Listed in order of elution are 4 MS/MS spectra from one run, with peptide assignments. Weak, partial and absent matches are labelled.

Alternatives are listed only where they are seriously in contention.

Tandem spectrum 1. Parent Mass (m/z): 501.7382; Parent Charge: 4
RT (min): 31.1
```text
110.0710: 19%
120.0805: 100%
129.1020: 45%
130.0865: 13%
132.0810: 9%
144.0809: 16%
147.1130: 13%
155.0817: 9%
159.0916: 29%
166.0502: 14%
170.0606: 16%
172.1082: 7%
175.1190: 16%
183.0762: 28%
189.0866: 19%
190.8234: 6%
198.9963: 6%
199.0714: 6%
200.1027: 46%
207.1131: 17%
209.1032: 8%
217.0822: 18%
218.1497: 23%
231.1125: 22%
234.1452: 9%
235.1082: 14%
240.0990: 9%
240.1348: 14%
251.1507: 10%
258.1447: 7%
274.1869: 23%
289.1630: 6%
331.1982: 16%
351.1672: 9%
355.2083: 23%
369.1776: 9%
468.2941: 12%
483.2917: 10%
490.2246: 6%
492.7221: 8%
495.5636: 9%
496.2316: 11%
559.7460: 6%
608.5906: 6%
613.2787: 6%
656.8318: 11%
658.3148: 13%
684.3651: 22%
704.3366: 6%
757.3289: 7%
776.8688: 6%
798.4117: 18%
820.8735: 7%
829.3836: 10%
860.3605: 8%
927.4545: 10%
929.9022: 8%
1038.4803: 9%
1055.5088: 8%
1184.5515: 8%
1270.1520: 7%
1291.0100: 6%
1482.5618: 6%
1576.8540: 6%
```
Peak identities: y1+ at 147.1130, y2+ at 218.1497, y3+ at 355.2083, y4+ at 468.2941, y6+ at 684.3651, y7+ at 798.4117, y8+ at 927.4545, y9+ at 1055.5088, y10+ at 1184.5515, y11++ at 656.8318, y14++ at 829.3836, b2+ at 200.1027, y1-H2O+ at 129.1020, y1-NH3+ at 130.0865, y9-NH3+ at 1038.4803, y13-H2O++ at 776.8688, y14-NH3++ at 820.8735, b2-NH3+ at 183.0762, a2+ at 172.1082, internal-SE-CO at 189.0866, internal-SE-H2O at 199.0714, internal-FS-CO at 207.1131, internal-HA at 209.1032, internal-SE at 217.0822, internal-FS at 235.1082, internal-EK-H2O at 240.1348, internal-LH at 251.1507, internal-EK at 258.1447, Imm-H at 110.0710, Imm-F at 120.0805
Proposed sequence: AQFSEEKEQENSELHAK
P(correct): 99%
Other candidates: none

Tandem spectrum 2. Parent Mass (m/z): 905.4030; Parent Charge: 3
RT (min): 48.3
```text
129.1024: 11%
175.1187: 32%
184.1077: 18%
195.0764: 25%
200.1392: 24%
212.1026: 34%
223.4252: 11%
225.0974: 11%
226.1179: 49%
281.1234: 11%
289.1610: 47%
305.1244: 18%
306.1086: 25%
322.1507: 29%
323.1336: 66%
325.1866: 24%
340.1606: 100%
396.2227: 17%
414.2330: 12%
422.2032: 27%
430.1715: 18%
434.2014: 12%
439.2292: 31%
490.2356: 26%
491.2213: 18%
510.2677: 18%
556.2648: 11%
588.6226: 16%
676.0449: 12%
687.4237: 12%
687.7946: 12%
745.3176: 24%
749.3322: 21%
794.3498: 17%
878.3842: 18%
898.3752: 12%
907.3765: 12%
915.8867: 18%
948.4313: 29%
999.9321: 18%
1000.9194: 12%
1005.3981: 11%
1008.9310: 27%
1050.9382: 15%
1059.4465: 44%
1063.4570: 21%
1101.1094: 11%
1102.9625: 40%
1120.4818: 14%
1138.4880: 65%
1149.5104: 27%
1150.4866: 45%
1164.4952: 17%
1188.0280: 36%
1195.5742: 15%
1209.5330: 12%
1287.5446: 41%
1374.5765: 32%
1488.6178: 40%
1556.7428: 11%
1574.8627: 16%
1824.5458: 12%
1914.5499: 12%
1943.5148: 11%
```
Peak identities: y1+ at 175.1187, y2+ at 289.1610, y4+ at 490.2356, y6+ at 749.3322, y8+ at 948.4313, y9+ at 1063.4570, y10+ at 1150.4866, y11+ at 1287.5446, y12+ at 1374.5765, y12++ at 687.7946, y13+ at 1488.6178, y14++ at 794.3498, y16++ at 915.8867, y17++ at 1008.9310, y18++ at 1059.4465, y19++ at 1102.9625, y20++ at 1138.4880, y21++ at 1188.0280, b2+ at 212.1026, b3+ at 340.1606, b4+ at 439.2292, b5+ at 510.2677, y16-NH3++ at 907.3765, y17-H2O++ at 999.9321, y18-NH3++ at 1050.9382, b2-NH3+ at 195.0764, b3-H2O+ at 322.1507, b3-NH3+ at 323.1336, b4-NH3+ at 422.2032, a2+ at 184.1077, internal-SH at 225.0974, internal-PQ at 226.1179, internal-PQV at 325.1866, internal-PQVA at 396.2227, internal-WNE at 430.1715
Proposed sequence: NPQVASTWNEVNSHSN[Deamidated]AQC[Carbamidomethyl]VSNNR
P(correct): 65%
Other candidates: NPQVASTWNEVNSHSNAQ[Deamidated]C[Carbamidomethyl]VSNNR (confidence 30%)
Positional isomers that this scan does not fully resolve.

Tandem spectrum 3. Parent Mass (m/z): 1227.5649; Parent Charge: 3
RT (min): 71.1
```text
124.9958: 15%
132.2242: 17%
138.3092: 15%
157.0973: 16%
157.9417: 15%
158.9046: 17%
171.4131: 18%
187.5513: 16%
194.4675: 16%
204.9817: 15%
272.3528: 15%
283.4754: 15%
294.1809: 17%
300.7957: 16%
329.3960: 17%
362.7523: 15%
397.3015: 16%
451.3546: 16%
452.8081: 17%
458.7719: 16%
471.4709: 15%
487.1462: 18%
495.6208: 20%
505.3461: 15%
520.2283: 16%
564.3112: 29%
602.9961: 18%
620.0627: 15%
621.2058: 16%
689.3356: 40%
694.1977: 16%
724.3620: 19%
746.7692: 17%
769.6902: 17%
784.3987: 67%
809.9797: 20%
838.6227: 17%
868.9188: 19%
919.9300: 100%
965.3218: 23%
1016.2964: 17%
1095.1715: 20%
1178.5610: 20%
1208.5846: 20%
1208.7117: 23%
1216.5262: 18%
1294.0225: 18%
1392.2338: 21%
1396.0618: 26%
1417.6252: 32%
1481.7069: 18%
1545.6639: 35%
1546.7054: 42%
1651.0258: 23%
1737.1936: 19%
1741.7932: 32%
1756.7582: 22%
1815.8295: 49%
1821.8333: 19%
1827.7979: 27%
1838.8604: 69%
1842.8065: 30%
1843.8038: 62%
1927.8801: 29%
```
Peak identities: y4+ at 564.3112, y6+ at 784.3987, y10+ at 1216.5262, y12+ at 1417.6252, y13+ at 1545.6639, y15+ at 1741.7932, y16+ at 1838.8604, y16++ at 919.9300, b6+ at 689.3356, b10+ at 1178.5610, b15+ at 1842.8065, y16-NH3+ at 1821.8333, internal-PPV at 294.1809, b15+ iso1 at 1843.8038
Proposed sequence: RPYTGNPQYTYNNWSPPVQSNETSN[Deamidated]GYFLER
P(correct): 90%
Other candidates: none

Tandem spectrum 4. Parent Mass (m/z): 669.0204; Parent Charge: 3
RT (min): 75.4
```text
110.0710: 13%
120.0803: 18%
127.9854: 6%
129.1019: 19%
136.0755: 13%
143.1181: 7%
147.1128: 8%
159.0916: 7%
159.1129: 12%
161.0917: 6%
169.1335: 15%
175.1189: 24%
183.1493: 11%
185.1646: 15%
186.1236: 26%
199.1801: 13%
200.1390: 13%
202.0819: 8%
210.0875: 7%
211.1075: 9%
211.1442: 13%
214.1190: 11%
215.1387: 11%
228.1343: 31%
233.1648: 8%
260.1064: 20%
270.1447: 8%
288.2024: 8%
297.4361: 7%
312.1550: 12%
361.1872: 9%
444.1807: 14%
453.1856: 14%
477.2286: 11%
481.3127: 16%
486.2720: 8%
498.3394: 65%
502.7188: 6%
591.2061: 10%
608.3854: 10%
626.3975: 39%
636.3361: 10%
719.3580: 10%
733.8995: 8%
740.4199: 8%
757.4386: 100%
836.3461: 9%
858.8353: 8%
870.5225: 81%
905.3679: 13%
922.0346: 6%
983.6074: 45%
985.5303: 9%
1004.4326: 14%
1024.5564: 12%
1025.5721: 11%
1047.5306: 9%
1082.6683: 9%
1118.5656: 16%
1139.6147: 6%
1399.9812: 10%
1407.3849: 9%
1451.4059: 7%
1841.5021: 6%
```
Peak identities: y1+ at 175.1189, y2+ at 288.2024, y4+ at 498.3394, y5+ at 626.3975, y6+ at 757.4386, y7+ at 870.5225, y8+ at 983.6074, y9+ at 1082.6683, b2+ at 228.1343, b8+ at 836.3461, y4-NH3+ at 481.3127, b2-NH3+ at 211.1075, b9-H2O+ at 905.3679, b10-H2O+ at 1004.4326, a2+ at 200.1390, internal-PI-CO at 183.1493, internal-PI at 211.1442, internal-MQ at 260.1064, internal-LIMQ at 486.2720
Proposed sequence: VQSSEM[Oxidation]GTSVLIMQPILR
P(correct): 99%
Other candidates: none

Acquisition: This sample is of Homo sapiens origin. The sample: clinical group: histologically normal; time: adult; material: ovary; extract: SDS-PAGE gel protein fractionation; method: gel fractionation, LTQ Orbitrap Elite; fraction: 04. The proteins underwent trypsin digestion. Which fragmentation method? HCD.